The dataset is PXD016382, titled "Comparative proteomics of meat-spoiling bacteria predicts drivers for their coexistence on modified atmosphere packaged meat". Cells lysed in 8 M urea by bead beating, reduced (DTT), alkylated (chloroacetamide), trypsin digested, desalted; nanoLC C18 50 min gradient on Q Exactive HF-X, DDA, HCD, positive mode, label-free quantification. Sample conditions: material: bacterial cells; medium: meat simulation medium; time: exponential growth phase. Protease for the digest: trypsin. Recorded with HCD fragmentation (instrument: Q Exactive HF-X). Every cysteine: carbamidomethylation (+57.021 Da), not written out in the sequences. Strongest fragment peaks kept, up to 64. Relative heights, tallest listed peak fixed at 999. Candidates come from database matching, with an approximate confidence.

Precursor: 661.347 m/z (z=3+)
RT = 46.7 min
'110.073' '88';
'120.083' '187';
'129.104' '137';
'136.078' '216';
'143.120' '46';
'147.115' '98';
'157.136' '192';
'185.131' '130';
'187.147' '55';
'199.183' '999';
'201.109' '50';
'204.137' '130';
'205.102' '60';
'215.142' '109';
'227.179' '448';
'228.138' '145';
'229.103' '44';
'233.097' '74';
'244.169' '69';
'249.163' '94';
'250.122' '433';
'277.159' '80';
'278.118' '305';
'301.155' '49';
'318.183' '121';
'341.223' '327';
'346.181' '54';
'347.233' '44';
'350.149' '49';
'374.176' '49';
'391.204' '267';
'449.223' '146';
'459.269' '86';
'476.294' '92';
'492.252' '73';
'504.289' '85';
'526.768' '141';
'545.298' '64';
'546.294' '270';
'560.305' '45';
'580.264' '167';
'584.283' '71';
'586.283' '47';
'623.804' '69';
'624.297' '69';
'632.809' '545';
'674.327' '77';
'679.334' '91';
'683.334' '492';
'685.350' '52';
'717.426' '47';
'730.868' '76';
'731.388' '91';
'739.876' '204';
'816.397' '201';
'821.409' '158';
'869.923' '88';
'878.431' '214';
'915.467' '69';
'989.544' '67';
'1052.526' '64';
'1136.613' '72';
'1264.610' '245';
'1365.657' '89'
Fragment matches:
110.073  imm. H
129.104  y1-H2O
136.078  imm. Y
147.115  y1
187.147  internal-IT-CO
199.183  a2
204.137  y2
215.142  internal-IT
227.179  b2
228.138  internal-LN
249.163  internal-YI-CO
250.122  internal-NY-CO
277.159  internal-YI
278.118  internal-NY
301.155  y3-NH3
318.183  y3
341.223  b3
350.149  internal-PDH
391.204  internal-LNY
449.223  y4
476.294  a4
492.252  internal-NYIT
504.289  b4
526.768  y9²⁺
580.264  y5
584.283  y10²⁺
586.283  internal-PDHVH
623.804  y11-H2O²⁺
624.297  y11-NH3²⁺
632.809  y11²⁺
674.327  y12-H2O²⁺
679.334  y6
683.334  y12²⁺
685.350  internal-PDHVHV
730.868  y13-H2O²⁺
739.876  y13²⁺
816.397  y7
821.409  y14²⁺
869.923  y15-NH3²⁺
878.431  y15²⁺
915.467  y8
1052.526  y9
1264.610  y11
1365.657  y12
Ranking:
* LLNYITPDHVHVMMNGK - 99%
Protein match: Fe-S cluster assembly ATPase SufC (sufC, A0A291KH10)